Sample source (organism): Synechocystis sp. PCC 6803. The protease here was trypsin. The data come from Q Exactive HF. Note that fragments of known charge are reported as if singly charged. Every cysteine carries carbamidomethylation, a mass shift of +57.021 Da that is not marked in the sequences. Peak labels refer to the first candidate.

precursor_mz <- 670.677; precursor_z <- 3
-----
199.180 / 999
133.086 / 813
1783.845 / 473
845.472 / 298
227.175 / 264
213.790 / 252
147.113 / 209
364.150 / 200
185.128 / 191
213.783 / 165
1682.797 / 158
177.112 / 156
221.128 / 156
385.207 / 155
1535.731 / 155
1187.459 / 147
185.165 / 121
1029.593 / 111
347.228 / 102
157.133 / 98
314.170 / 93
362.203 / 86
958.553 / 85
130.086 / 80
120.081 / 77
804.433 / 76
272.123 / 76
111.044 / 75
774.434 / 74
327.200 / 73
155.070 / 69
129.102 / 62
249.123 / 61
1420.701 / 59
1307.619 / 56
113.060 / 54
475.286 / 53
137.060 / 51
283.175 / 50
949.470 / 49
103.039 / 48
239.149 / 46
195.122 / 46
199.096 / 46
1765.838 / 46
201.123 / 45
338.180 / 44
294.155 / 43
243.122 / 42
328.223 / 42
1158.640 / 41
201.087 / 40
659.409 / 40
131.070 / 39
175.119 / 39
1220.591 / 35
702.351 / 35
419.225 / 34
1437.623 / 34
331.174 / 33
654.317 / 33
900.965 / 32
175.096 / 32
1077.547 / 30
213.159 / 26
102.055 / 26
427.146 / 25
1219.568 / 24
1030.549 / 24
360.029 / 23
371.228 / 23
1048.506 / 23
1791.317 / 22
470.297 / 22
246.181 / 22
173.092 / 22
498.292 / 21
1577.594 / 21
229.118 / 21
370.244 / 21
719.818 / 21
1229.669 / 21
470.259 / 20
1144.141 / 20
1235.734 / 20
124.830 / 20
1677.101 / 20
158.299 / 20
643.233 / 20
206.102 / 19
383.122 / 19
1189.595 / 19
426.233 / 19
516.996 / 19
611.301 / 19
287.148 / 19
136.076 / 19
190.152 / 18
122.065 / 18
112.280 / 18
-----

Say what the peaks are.
- a2, 199.180
- y15, 1783.845
- b2, 227.175
- y1, 147.113
- internal TFD, 364.150
- y14, 1682.797
- y13, 1535.731
- y3, 347.228
- y1-NH3, 130.086
- F immonium, 120.081
- y6, 804.433
- y1-H2O, 129.102
- y12, 1420.701
- y11, 1307.619
- b4, 475.286
- y15-H2O, 1765.838
- b3, 328.223
- y10, 1220.591
- y11++, 654.317
- E immonium, 102.055
- y8, 1048.506
- y2, 246.181

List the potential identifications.
LITFDLSTAEDRWDTVK
Assignment confidence: almost certain
Lower-ranked matches: none found